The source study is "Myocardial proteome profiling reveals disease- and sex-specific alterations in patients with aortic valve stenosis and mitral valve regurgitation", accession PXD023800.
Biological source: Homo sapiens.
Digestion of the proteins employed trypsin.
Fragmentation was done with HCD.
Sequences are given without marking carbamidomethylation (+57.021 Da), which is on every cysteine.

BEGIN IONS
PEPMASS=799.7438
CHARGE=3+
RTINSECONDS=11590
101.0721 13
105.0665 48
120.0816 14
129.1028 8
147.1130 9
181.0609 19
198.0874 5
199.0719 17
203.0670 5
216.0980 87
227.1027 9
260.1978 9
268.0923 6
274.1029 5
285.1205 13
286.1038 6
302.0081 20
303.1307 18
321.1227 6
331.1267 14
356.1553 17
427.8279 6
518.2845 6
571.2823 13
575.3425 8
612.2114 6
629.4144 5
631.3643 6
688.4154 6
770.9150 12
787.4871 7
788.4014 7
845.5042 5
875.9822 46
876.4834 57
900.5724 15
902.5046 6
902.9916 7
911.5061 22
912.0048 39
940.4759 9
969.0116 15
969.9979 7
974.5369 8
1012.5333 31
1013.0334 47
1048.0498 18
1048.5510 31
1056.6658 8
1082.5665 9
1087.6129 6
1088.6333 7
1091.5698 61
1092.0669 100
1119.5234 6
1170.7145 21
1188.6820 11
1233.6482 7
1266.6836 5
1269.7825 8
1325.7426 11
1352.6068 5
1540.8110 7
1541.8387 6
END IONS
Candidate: SQSASDAPLSQHTLETLLEEIK
Estimated probability: 99%
Molecular formula: C102H169N27O39 | Explained intensity: 73% | Backbone bonds with an ion: 16 of 21 | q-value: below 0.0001 | Precursor neutral mass: 2396.210 Da
Ions assigned:
imm(Q)	101.0721
y1-H2O	129.1028
y1	147.1130
b2-H2O	198.0874
b2-NH3	199.0719
b2	216.0980
y2	260.1978
internal ASD	274.1029
b3-H2O	285.1205
b3-NH3	286.1038
b3	303.1307
b4-H2O	356.1553
y4	518.2845
y5	631.3643
y13^2	770.9150
y7	845.5042
y15^2	875.9822
y15^2 13C	876.4834
y16-H2O^2	902.5046
y16-NH3^2	902.9916
y16^2	911.5061
y16^2 13C	912.0048
b18^2	940.4759
y17^2	969.0116
y8	974.5369
y18^2	1012.5333
y18^2 13C	1013.0334
y19^2	1048.0498
y19^2 13C	1048.5510
y20-H2O^2	1082.5665
y9	1087.6129
y20^2	1091.5698
y20^2 13C	1092.0669
y10	1188.6820
y11	1325.7426
y13	1540.8110
Likely also present: SDQVNGVLVLSLLDK [z=2] - b2 203.0670, b3 331.1267, y5 575.3425, y8 900.5724, y10 1056.6658, y11 1170.7145, y12 1269.7825